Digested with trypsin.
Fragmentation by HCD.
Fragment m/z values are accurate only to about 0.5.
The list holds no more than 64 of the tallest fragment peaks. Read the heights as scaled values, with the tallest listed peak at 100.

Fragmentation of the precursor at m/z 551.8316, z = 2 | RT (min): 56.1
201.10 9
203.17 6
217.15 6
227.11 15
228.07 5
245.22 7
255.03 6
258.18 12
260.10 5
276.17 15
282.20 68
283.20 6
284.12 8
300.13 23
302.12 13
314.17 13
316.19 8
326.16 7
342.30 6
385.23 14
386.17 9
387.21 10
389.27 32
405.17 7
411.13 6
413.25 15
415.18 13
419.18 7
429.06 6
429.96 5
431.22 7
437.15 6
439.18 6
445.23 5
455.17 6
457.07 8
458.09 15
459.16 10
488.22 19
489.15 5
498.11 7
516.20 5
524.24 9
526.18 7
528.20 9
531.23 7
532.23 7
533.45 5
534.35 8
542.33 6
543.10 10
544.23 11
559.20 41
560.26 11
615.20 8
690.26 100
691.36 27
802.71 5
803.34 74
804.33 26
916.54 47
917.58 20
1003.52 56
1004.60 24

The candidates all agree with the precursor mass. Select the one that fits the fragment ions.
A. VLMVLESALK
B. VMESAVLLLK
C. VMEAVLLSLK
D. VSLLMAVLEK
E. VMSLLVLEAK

Candidate D. Number of matched b and y ions: 2 for A, 3 for B, 4 for C, 13 for D and 5 for E.

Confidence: 99%
Annotation: 258.18 (y2-H2O), 276.17 (y2), 282.20 (b3-H2O), 300.13 (b3), 385.23 (a4), 389.27 (y3), 413.25 (b4), 488.22 (y4), 489.15 (y4 isotope), 526.18 (b5-H2O), 542.33 (y5-NH3), 543.10 (prec-H2O^2+), 544.23 (b5), 559.20 (y5), 560.26 (y5 isotope), 615.20 (b6), 690.26 (y6), 691.36 (y6 isotope), 803.34 (y7), 804.33 (y7 isotope), 916.54 (y8), 917.58 (y8 isotope), 1003.52 (y9), 1004.60 (y9 isotope)